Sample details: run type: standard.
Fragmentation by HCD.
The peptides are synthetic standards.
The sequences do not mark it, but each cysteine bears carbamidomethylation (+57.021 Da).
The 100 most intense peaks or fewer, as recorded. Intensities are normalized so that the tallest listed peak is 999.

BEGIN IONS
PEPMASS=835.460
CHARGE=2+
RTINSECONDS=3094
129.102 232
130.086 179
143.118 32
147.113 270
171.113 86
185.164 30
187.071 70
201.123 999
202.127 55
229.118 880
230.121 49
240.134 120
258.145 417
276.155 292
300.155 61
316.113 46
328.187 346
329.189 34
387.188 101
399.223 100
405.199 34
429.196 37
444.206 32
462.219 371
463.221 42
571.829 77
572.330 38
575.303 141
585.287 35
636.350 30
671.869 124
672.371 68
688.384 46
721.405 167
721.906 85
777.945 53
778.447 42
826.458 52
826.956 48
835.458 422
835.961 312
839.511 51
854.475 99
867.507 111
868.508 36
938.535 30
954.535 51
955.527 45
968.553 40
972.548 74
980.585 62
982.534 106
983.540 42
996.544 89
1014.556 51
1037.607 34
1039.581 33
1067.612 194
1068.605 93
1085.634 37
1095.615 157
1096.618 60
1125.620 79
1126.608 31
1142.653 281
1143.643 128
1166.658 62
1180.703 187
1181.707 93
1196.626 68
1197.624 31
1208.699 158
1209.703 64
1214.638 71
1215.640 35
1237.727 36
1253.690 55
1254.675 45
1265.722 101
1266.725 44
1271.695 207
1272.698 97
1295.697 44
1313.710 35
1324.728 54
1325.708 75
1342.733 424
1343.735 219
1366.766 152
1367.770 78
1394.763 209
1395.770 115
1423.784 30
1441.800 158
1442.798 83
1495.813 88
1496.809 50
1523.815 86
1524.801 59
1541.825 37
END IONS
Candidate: DIVAEGLRQLLGEEK 99%
Formula: C72H124N20O25
Bond coverage: 14 of 14
Precursor neutral mass: 1668.905 Da
Peaks accounted for:
| m/z | ion |
|---|---|
| 129.102 | y1-H2O |
| 130.086 | y1-NH3 |
| 143.118 | internal-VA-CO |
| 147.113 | y1 |
| 171.113 | internal-VA |
| 187.071 | internal-EG |
| 201.123 | a2 |
| 202.127 | a2 iso1 |
| 229.118 | b2 |
| 230.121 | b2 iso1 |
| 258.145 | y2-H2O |
| 276.155 | y2 |
| 300.155 | internal-VAE |
| 316.113 | internal-GEE |
| 328.187 | b3 |
| 329.189 | b3 iso1 |
| 387.188 | y3-H2O |
| 399.223 | b4 |
| 405.199 | y3 |
| 429.196 | internal-LGEE |
| 444.206 | y4-H2O |
| 462.219 | y4 |
| 463.221 | y4 iso1 |
| 571.829 | y10(2+) |
| 572.330 | y10(2+) iso1 |
| 575.303 | y5 |
| 585.287 | b6 |
| 636.350 | y11(2+) |
| 671.869 | y12(2+) |
| 672.371 | y12(2+) iso1 |
| 688.384 | y6 |
| 721.405 | y13(2+) |
| 721.906 | y13(2+) iso1 |
| 777.945 | y14(2+) |
| 778.447 | y14(2+) iso1 |
| 826.458 | prec-H2O(2+) |
| 826.956 | prec-H2O(2+) iso1 |
| 835.458 | prec(2+) |
| 835.961 | prec(2+) iso1 |
| 854.475 | b8 |
| 954.535 | y8-H2O |
| 955.527 | y8-NH3 |
| 972.548 | y8 |
| 982.534 | b9 |
| 983.540 | b9 iso1 |
| 1067.612 | y9-H2O |
| 1085.634 | y9 |
| 1095.615 | b10 |
| 1096.618 | b10 iso1 |
| 1125.620 | y10-NH3 |
| 1142.653 | y10 |
| 1180.703 | a11 |
| 1181.707 | a11 iso1 |
| 1208.699 | b11 |
| 1209.703 | b11 iso1 |
| 1237.727 | a12 |
| 1253.690 | y11-H2O |
| 1254.675 | y11-NH3 |
| 1265.722 | b12 |
| 1266.725 | b12 iso1 |
| 1271.695 | y11 |
| 1272.698 | y11 iso1 |
| 1324.728 | y12-H2O |
| 1325.708 | y12-NH3 |
| 1342.733 | y12 |
| 1343.735 | y12 iso1 |
| 1366.766 | a13 |
| 1367.770 | a13 iso1 |
| 1394.763 | b13 |
| 1395.770 | b13 iso1 |
| 1423.784 | y13-H2O |
| 1441.800 | y13 |
| 1442.798 | y13 iso1 |
| 1495.813 | a14 |
| 1496.809 | a14 iso1 |
| 1523.815 | b14 |